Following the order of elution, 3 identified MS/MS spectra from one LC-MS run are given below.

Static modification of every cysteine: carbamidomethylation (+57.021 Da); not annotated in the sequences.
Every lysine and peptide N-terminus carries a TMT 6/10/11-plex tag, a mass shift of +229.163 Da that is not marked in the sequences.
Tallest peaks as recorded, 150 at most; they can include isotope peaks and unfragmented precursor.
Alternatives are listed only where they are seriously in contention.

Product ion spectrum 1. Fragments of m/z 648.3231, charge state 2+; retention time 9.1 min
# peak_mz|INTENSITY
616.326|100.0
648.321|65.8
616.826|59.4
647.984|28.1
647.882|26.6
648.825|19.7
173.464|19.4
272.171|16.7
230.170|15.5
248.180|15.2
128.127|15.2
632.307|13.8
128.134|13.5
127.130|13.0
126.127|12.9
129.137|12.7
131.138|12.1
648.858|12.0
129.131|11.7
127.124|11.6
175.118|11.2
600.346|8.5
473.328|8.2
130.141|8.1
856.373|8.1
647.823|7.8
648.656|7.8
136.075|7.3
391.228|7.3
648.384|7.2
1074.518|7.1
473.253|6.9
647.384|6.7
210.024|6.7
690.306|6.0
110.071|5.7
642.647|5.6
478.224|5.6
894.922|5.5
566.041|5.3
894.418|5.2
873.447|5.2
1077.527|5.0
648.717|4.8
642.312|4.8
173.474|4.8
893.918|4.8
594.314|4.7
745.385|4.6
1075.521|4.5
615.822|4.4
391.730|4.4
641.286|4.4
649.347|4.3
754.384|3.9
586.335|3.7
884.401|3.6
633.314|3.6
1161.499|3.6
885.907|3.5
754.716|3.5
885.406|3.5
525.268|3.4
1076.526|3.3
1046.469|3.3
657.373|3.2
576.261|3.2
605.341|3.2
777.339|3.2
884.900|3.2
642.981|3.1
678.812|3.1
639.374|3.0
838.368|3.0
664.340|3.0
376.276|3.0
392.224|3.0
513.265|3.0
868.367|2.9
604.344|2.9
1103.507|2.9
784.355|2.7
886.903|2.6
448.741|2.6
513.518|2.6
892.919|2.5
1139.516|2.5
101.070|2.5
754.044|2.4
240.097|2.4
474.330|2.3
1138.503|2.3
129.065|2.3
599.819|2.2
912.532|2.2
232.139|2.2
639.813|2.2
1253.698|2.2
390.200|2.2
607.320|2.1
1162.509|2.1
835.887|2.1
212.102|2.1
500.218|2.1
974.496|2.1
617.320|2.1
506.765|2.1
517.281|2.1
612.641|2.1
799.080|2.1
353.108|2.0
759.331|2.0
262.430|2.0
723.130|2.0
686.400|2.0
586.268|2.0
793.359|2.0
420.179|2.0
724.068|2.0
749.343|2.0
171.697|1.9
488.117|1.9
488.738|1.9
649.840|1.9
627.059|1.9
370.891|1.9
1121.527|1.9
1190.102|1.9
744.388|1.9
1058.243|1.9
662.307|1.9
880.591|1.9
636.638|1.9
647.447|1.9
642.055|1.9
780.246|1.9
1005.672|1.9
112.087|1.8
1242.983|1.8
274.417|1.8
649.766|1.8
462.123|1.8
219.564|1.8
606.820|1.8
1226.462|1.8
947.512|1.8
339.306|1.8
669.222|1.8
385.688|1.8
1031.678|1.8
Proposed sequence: TGEDLQTM[Oxidation]R
Posterior probability: 90%
Calculated mass: 1294.6390 Da
Precursor error: -5.7 ppm
Cleavages seen: 6 of 8
Annotation:
immonium Q: 101.070
immonium R-NH3: 112.087
reporter: 126.127
reporter: 127.124
reporter: 127.130
reporter: 128.127
reporter: 128.134
reporter: 129.131
reporter: 129.137
reporter: 130.141
reporter: 131.138
y1: 175.118
intact tag: 230.170
b3: 517.281
y5-CH4SO: 600.346
p-CH4SO 2+: 616.326
p-CH4SO 2+ isotope: 616.826
b4: 632.307
b4 isotope: 633.314
p-NH3 2+: 639.813
p 2+: 648.321
y5: 664.340
b5: 745.385
b6: 873.447
b7: 974.496
b8-H2O: 1103.507
b8: 1121.527

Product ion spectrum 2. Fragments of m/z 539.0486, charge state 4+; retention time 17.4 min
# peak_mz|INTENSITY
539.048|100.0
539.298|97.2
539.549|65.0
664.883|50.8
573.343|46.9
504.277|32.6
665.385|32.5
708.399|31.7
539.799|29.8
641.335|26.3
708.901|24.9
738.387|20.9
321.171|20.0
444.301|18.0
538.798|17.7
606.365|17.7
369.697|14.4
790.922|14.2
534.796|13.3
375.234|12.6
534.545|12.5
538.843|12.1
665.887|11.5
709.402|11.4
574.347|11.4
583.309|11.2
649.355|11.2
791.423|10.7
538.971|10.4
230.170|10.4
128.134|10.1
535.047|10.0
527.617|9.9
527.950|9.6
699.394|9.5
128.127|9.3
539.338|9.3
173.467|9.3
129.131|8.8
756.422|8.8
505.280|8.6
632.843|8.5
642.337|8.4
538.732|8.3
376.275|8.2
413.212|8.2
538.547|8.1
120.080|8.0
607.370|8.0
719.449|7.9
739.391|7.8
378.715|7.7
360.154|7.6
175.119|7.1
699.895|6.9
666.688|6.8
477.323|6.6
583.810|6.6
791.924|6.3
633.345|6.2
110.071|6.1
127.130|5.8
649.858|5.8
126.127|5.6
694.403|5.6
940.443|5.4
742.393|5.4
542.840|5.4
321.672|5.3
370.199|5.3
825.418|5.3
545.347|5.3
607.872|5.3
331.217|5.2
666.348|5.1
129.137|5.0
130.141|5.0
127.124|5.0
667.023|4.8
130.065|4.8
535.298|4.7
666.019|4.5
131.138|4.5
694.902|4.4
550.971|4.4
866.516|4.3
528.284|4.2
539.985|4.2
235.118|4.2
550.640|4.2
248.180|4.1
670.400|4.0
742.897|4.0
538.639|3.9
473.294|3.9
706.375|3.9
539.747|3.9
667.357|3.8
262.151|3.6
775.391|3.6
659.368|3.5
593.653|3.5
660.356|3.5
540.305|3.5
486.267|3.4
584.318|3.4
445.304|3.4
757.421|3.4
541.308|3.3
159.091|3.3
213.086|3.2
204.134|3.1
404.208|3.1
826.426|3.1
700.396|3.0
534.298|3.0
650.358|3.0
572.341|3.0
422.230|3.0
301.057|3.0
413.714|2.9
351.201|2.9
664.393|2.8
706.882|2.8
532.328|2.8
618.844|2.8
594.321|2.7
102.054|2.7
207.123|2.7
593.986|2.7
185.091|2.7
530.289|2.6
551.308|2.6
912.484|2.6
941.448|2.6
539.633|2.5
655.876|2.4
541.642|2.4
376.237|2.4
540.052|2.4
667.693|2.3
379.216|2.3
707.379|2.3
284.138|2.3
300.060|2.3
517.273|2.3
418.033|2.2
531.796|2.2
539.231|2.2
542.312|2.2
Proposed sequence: TLEPWKDSPHEISR
Posterior probability: 99%
Calculated mass: 2152.1682 Da
Precursor error: -1.4 ppm
Cleavages seen: 13 of 13
Annotation:
immonium E: 102.054
immonium H: 110.071
reporter: 126.127
reporter: 127.124
reporter: 127.130
reporter: 128.127
reporter: 128.134
reporter: 129.131
reporter: 129.137
reporter: 130.141
reporter: 131.138
immonium W: 159.091
y1: 175.119
SP internal: 185.091
PH-CO internal: 207.123
intact tag: 230.170
PH internal: 235.118
y2: 262.151
PW internal: 284.138
y5 2+: 321.171
y5 2+ isotope: 321.672
b1: 331.217
y6 2+: 369.697
y6 2+ isotope: 370.199
y3: 375.234
y3 isotope: 376.237
y7-H2O 2+: 404.208
y7 2+: 413.212
y7 2+ isotope: 413.714
b2: 444.301
b2 isotope: 445.304
KD internal: 473.294
y4-H2O: 486.267
y4: 504.277
y4 isotope: 505.280
y11 3+: 527.617
y11 3+ isotope: 527.950
y11 3+ 2nd isotope: 528.284
p-H2O 4+: 534.545
p-NH3 4+: 534.796
p-NH3 4+ isotope: 535.047
p-NH3 4+ 2nd isotope: 535.298
p 4+: 539.048
p 4+ isotope: 539.298
p 4+ 2nd isotope: 539.549
p 4+ 3rd isotope: 539.799
a3: 545.347
b10 3+: 550.640
b10 3+ isotope: 550.971
b10 3+ 2nd isotope: 551.308
b3: 573.343
b3 isotope: 574.347
b11 3+: 593.653
b11 3+ isotope: 593.986
b11 3+ 2nd isotope: 594.321
y5: 641.335
y5 isotope: 642.337
y9 2+: 649.355
y9 2+ isotope: 649.858
y9 2+ 2nd isotope: 650.358
b7-H2O 2+: 655.876
WKD internal: 659.368
b13 3+: 660.356
b7 2+: 664.883
b7 2+ isotope: 665.385
b7 2+ 2nd isotope: 665.887
b4: 670.400
b8-H2O 2+: 699.394
b8-H2O 2+ isotope: 699.895
b8-H2O 2+ 2nd isotope: 700.396
b8 2+: 708.399
b8 2+ isotope: 708.901
b8 2+ 2nd isotope: 709.402
y6: 738.387
y6 isotope: 739.391
y10 2+: 742.393
y10 2+ isotope: 742.897
PWKD internal: 756.422
PWKD internal isotope: 757.421
y11 2+: 790.922
y11 2+ isotope: 791.423
y11 2+ 2nd isotope: 791.924
y7: 825.418
y7 isotope: 826.426
y8: 940.443
y8 isotope: 941.448

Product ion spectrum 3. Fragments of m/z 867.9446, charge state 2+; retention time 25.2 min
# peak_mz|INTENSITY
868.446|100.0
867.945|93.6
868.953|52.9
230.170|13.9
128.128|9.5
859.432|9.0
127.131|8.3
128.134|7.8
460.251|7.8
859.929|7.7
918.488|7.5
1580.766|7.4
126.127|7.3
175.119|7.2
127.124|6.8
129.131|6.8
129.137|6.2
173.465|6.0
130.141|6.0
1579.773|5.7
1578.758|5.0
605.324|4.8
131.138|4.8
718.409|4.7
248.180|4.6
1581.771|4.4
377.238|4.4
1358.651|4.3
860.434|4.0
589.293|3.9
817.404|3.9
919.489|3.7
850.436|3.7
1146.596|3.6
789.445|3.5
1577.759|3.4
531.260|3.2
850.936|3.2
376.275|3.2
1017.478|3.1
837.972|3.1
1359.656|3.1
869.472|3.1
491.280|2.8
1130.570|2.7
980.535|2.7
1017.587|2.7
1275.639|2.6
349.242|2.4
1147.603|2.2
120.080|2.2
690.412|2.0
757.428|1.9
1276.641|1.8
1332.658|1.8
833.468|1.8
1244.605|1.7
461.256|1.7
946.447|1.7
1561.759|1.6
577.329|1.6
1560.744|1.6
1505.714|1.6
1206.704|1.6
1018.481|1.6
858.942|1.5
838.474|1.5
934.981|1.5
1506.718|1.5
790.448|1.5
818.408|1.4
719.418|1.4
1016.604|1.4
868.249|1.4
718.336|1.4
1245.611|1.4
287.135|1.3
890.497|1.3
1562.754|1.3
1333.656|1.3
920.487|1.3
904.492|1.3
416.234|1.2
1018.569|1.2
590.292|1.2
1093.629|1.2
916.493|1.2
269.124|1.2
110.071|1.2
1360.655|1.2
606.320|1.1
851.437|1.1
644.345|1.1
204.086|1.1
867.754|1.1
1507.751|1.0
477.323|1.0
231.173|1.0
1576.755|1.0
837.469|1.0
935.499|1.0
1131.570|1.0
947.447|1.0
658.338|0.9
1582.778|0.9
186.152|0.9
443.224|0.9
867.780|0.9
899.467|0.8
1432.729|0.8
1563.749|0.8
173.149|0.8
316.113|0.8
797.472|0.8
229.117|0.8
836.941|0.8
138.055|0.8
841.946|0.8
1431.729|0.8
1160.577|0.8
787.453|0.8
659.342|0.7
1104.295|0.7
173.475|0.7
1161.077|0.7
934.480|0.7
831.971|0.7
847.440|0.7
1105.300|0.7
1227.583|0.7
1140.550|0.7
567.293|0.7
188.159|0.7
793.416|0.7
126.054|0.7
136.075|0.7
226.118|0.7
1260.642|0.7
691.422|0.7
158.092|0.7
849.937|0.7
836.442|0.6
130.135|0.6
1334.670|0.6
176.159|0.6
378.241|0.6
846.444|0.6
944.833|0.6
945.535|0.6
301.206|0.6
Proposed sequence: FNNLAEVEEGVER
Posterior probability: 99%
Calculated mass: 1733.8787 Da
Precursor error: -2.3 ppm
Cleavages seen: 12 of 12
Annotation:
immonium F: 120.080
reporter: 126.127
reporter: 127.124
reporter: 127.131
reporter: 128.128
reporter: 128.134
reporter: 129.131
reporter: 129.137
reporter: 130.135
reporter: 130.141
reporter: 131.138
y1-NH3: 158.092
y1: 175.119
EV internal: 229.117
intact tag: 230.170
intact tag isotope: 231.173
y2-NH3: 287.135
EEG internal: 316.113
a1: 349.242
b1: 377.238
b1 isotope: 378.241
y4-NH3: 443.224
y4: 460.251
y4 isotope: 461.256
b2: 491.280
a3: 577.329
y5: 589.293
y5 isotope: 590.292
b3: 605.324
a4: 690.412
y6: 718.336
b4: 718.409
b4 isotope: 719.418
b5: 789.445
b5 isotope: 790.448
y7: 817.404
y7 isotope: 818.408
p-H2O 2+: 858.942
p-NH3 2+: 859.432
p-NH3 2+ isotope: 859.929
p-NH3 2+ 2nd isotope: 860.434
p 2+: 867.945
p 2+ isotope: 868.446
p 2+ 2nd isotope: 868.953
a6: 890.497
b6: 918.488
b6 isotope: 919.489
b6 2nd isotope: 920.487
y8: 946.447
y8 isotope: 947.447
y9: 1017.478
y9 isotope: 1018.481
y10: 1130.570
y10 isotope: 1131.570
b8: 1146.596
b8 isotope: 1147.603
y11-NH3: 1227.583
y11: 1244.605
y11 isotope: 1245.611
b9: 1275.639
b9 isotope: 1276.641
b10: 1332.658
b10 isotope: 1333.656
b10 2nd isotope: 1334.670
y12: 1358.651
y12 isotope: 1359.656
y12 2nd isotope: 1360.655
b11: 1431.729
b11 isotope: 1432.729

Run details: Organism(s): Thermochaetoides thermophila. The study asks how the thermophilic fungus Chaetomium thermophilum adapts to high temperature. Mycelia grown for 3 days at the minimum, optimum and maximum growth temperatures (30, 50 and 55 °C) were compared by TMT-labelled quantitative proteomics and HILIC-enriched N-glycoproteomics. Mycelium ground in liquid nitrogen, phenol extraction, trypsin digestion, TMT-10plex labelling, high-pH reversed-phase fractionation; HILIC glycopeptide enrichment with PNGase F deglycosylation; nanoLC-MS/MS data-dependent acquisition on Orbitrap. The sample: strain: CGMCC 3.17990; material: mycelium; medium: CCM medium; time: 3 days growth; temperature: 30, 50 and 55 °C mixed in one TMT set; fraction: 1. The proteins had been digested by trypsin. These are HCD spectra acquired on Q Exactive Plus.